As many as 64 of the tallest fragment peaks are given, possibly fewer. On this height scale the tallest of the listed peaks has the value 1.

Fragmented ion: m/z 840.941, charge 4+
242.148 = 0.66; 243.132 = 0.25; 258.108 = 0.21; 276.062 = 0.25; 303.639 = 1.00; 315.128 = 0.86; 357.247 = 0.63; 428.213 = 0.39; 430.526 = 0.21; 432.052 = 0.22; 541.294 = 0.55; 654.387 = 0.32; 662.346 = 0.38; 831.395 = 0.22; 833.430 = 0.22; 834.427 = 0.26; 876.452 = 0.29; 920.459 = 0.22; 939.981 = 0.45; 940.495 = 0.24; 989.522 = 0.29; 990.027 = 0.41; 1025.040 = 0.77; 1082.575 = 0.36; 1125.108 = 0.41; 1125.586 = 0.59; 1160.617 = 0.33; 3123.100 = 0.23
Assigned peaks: b(3)+ = 315.128 | b(4)+ = 428.213 | b(5)+ = 541.294 | y(16)++ = 939.981 | y(17)++ = 989.522 | y(17)++ isotope = 990.027 | y(18)++ = 1025.040 | y(20)++ = 1125.108 | y(21)++ = 1160.617
Peptide candidates:
1. GEQILLSDNAASLAVQAFLQM(+15.99)CNLPIKVVCR, probability 90%
Modifications: oxidation on M21 | Share of listed intensity explained: 40% | Bond coverage: 8 of 30 | From protein: Metaxin-2 (MTX2, O75431) | Neutral mass: 3359.735 Da | Order not shown by the fragments: G1-Q3, L6-A10, S12-L13, Q16-R31

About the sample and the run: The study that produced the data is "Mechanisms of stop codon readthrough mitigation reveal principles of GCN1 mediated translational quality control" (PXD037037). The study's record names Caenorhabditis elegans and Homo sapiens. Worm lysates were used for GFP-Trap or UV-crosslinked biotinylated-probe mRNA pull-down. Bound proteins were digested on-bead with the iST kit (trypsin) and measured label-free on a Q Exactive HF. Enzyme: trypsin. The measurements used Q Exactive HF as the mass spectrometer and HCD for fragmentation.